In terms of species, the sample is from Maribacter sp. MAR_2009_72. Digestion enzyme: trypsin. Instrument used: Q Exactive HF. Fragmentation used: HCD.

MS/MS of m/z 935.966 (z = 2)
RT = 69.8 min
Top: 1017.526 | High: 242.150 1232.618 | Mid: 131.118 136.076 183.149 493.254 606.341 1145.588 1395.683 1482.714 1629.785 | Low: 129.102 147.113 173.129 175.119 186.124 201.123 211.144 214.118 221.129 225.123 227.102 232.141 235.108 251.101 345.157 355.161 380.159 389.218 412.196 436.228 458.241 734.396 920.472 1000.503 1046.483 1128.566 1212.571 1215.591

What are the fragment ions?
175.119 is y1 +R, 232.141 is y2 +G, 436.228 is y4 +GF, 493.254 is y5 +G, 606.341 is y6 +L, 734.396 is y7 +Q, 920.472 is y8 +W, 1017.526 is y9 +P, 1145.588 is y10 +Q, 1232.618 is y11 +S, 1395.683 is y12 +Y, 1482.714 is y13 +S, 1629.785 is y14 +F, 242.150 is b2 +LQ, 389.218 is b3 +F, 1000.503 is y9-NH3, 1128.566 is y10-NH3, 1215.591 is y11-NH3, 225.123 is b2-NH3, 458.241 is b4-H2O, 235.108 is FS internal, 251.101 is SY internal, 412.196 is QPW internal, 136.076 is imm(Y)

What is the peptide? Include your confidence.
1. LQFSYSQPWQLGGFGR [firm]

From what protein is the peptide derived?
CarboxypepD_reg-like domain-containing protein (SAMN05192545_0272, A0ABY0U045, Maribacter dokdonensis), residues 664 to 679; the same sequence is also encoded elsewhere (other genes: 3).